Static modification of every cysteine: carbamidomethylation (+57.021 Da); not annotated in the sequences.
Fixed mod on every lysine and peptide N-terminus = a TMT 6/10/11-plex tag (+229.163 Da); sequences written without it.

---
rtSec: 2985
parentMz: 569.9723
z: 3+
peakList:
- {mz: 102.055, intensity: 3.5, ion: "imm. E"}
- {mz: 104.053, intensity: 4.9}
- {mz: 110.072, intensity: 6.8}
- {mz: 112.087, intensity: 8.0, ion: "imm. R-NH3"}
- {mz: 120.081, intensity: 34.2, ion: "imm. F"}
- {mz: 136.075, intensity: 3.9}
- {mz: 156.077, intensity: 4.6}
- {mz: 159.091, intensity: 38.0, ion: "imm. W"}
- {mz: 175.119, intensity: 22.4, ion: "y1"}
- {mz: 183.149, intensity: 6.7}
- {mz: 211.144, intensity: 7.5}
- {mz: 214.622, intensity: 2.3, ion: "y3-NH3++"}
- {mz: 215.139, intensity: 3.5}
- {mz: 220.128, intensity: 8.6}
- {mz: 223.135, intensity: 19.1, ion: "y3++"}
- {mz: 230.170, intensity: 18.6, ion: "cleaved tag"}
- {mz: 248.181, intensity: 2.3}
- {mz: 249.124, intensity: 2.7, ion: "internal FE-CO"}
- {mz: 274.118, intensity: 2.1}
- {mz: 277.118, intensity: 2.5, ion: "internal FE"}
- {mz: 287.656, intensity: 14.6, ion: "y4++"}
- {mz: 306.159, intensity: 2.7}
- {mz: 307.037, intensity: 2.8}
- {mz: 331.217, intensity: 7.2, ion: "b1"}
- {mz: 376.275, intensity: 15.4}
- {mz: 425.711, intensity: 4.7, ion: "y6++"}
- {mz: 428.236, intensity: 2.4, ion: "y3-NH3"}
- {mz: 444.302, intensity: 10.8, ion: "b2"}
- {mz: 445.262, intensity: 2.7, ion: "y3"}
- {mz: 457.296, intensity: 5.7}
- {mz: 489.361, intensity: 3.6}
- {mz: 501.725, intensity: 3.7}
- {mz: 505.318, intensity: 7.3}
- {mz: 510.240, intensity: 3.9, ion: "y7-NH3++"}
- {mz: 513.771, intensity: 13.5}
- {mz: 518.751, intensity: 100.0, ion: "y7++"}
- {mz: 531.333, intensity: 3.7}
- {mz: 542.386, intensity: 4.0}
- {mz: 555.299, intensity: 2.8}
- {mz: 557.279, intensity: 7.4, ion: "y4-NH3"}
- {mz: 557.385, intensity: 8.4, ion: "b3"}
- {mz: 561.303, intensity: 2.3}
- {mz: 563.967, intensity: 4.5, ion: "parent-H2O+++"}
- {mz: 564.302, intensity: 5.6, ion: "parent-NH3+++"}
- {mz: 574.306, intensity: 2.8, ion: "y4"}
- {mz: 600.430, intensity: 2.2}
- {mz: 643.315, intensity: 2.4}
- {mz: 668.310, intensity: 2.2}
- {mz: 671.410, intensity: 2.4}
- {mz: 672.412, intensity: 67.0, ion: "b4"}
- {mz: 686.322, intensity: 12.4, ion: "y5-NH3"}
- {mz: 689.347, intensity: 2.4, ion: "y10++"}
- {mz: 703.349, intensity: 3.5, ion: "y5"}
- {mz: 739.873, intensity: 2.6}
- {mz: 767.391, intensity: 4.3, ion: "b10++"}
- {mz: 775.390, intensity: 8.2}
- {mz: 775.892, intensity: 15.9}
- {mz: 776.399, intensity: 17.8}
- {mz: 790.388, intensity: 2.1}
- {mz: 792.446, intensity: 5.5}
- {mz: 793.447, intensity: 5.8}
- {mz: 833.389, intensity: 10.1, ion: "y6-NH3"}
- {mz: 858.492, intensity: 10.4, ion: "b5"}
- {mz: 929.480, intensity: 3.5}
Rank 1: TLLDWFEENRR
How sure: high, 99%
Elemental formula: C74[13C]4H119N20[15N]O22; Theoretical neutral mass: 1706.8943 Da; Share of listed intensity explained: 70%; Bonds covered: 9 of 10; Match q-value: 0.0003; Species: Oceanidesulfovibrio marinus; Measured neutral mass: 1706.895 Da; Order not fixed by the main ion series: N9-R10

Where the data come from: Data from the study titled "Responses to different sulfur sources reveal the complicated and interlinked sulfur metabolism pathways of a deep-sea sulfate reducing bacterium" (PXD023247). The sample was obtained from Oceanidesulfovibrio marinus. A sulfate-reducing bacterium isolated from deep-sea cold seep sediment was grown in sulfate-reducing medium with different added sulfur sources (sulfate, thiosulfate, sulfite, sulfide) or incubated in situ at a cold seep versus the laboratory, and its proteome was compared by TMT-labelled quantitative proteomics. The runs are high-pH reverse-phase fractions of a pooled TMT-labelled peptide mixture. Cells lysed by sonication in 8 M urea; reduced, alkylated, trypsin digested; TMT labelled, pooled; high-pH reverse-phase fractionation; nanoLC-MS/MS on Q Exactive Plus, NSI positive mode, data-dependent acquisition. Sample conditions: run type: fraction series; strain: CS1; material: cells. Enzymatic digestion was performed using trypsin. The spectra come from Q Exactive Plus, and fragmentation was by HCD.